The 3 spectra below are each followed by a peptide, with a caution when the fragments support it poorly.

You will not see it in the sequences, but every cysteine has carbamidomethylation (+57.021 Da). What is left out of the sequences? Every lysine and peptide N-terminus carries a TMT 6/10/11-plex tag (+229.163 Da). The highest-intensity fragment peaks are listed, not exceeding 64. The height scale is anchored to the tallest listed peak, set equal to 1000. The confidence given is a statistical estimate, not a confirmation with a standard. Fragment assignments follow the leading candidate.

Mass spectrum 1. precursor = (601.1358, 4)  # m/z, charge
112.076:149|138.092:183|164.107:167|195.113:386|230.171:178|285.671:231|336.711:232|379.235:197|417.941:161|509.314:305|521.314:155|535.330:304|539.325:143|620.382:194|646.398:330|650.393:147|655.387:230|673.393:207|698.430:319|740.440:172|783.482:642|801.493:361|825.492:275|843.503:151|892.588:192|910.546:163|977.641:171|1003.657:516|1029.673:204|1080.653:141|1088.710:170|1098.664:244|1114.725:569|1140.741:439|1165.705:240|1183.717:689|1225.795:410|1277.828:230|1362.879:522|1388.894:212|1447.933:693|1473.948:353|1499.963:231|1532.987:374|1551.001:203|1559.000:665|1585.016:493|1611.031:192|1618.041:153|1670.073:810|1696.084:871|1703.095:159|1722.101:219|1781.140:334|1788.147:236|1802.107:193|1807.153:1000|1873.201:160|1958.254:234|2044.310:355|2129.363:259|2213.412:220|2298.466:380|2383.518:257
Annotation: no ion series assigned
Peptide matches: not identified

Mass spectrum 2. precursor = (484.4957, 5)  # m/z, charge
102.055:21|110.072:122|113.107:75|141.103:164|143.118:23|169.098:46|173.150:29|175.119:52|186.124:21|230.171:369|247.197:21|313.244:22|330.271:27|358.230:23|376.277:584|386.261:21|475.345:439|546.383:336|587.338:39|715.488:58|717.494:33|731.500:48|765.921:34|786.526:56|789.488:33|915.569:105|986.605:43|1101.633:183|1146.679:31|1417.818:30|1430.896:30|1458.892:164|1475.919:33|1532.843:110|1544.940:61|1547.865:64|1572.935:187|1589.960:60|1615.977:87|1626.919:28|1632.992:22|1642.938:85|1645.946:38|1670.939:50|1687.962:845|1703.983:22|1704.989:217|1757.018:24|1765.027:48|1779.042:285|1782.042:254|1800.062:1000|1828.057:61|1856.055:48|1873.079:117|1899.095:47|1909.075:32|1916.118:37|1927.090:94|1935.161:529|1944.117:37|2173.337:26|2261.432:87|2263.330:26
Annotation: no ion series assigned
Peptide matches: unassigned

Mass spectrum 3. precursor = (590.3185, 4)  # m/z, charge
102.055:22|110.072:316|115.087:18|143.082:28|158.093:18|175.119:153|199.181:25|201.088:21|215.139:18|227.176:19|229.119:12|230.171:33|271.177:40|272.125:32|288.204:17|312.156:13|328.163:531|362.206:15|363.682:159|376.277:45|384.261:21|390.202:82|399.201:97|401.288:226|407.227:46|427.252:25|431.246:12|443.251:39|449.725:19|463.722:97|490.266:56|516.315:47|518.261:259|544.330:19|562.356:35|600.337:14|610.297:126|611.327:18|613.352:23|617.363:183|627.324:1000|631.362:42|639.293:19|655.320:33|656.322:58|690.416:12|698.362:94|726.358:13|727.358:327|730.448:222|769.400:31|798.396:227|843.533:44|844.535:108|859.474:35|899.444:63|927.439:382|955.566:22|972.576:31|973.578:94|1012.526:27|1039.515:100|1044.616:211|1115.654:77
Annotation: no ion series assigned
Peptide matches: not identified

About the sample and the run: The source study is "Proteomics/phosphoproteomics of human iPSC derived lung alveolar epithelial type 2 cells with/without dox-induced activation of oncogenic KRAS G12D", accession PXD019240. Biological source: Homo sapiens. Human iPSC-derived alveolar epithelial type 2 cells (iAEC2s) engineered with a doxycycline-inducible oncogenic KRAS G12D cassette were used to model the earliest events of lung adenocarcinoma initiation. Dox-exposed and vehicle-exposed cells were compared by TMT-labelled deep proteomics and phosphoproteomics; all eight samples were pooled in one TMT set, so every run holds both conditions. The enzyme used for digestion was trypsin. What were the spectra measured on? Q Exactive HF-X. Charge deconvolution was applied to those fragments whose charge was readable.